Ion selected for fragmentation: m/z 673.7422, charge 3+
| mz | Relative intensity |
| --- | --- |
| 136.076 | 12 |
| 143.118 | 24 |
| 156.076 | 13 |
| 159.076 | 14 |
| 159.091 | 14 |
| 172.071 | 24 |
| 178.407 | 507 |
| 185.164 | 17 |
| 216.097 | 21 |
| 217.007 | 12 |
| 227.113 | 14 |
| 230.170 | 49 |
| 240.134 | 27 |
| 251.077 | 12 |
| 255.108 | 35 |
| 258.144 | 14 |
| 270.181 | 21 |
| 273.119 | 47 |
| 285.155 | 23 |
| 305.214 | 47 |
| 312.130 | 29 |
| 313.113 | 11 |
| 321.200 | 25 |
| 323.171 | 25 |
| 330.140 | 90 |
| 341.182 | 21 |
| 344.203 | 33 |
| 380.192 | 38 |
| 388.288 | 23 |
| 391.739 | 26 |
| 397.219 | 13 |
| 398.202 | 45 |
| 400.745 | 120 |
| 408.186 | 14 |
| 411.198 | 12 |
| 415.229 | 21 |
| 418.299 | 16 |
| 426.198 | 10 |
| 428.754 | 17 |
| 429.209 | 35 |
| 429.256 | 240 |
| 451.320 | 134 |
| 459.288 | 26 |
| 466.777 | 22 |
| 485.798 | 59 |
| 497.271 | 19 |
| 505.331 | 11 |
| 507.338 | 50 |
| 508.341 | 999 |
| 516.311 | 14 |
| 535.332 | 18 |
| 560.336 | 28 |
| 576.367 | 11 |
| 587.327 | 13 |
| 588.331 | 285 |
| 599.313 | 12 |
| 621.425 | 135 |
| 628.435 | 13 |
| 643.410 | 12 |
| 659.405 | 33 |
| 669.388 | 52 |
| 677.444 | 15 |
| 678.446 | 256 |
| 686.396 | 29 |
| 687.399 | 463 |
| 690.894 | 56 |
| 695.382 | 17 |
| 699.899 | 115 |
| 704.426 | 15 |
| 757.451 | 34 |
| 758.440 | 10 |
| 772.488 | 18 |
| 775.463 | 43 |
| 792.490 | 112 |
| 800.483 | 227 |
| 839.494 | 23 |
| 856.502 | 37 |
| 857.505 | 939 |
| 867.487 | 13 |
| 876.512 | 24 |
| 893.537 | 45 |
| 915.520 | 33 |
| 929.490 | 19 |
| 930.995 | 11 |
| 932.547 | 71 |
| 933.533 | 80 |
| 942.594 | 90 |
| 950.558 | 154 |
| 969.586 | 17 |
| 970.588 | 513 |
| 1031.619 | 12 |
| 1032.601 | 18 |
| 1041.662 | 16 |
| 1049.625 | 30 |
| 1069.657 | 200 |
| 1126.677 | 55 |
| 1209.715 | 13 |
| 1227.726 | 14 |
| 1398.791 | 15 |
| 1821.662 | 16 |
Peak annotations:
451.320: y1
508.341: y2
621.425: y3
678.446: y4
792.490: y5
893.537: y6
950.558: y7
1049.625: y8
459.288: b2
588.331: b3
687.399: b4
800.483: b5
857.505: b6
970.588: b7
1069.657: b8
1126.677: b9
1227.726: b10
1398.791: b12
775.463: y5-NH3
876.512: y6-NH3
932.547: y7-H2O
933.533: y7-NH3
466.777: y7-H2O++
1031.619: y8-H2O
1032.601: y8-NH3
516.311: y8-H2O++
669.388: b4-H2O
839.494: b6-H2O
1209.715: b10-H2O
560.336: a3
659.405: a4
772.488: a5
942.594: a7
1041.662: a8
159.076: int(GT)
172.071: int(NG)
216.097: int(TN)
240.134: int(VGT-H2O)
255.108: int(GTN-H2O)
258.144: int(VGT)
270.181: int(VLG)
273.119: int(GTN)
285.155: int(NGI)
330.140: int(GTNG)
305.214: intact tag
Peptide: (tmtpro)-PGEVLGLVGTNGIGK(tmtpro), probability 99%
Mods: a TMTpro tag on the N-terminus and a TMTpro tag on K15; Error: +1.3 ppm; Explained intensity: 72%; Bond coverage: 13 of 14; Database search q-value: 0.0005; Protein: ATP-binding cassette sub-family E member 1 (ABCE1, P61221); Residues: 102-116; Species: Homo sapiens; Measured neutral mass: 2018.205 Da; Order taken from the database: P1-G2

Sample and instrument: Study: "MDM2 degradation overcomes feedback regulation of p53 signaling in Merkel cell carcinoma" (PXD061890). Sample from Homo sapiens. The digesting enzyme was trypsin. Peptides were fragmented with HCD and the spectra were recorded on Orbitrap Fusion Lumos.